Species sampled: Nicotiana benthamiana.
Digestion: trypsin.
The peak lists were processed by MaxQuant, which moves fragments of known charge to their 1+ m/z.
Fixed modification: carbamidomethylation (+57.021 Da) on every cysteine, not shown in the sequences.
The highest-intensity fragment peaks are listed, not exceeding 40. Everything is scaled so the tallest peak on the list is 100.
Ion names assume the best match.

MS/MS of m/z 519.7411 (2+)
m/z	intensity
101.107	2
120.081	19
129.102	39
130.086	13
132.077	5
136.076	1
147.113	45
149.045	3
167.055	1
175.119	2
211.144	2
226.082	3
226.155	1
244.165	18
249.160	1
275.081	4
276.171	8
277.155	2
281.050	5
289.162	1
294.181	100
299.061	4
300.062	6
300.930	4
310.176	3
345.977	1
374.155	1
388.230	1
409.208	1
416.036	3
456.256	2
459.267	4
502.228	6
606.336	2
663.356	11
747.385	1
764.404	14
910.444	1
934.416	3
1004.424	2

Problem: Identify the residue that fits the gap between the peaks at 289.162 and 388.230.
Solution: Delta = 99.068; match: valine (V) (residue mass 99.068).

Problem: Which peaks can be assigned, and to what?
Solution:
175.119,y_1 +R
289.162,y_2 +N
388.230,y_3 +V
459.267,y_4 +A
606.336,y_5 +F
663.356,y_6 +G
764.404,y_7 +T
275.081,b_2 +NC
747.385,y_7-NH3
120.081,F immonium

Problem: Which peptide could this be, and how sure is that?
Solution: {"NCTGFAVNR": "99%"}

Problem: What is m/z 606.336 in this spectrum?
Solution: Identity of m/z 606.336: y_5 - the last 5 residues (FAVNR), charge 1+.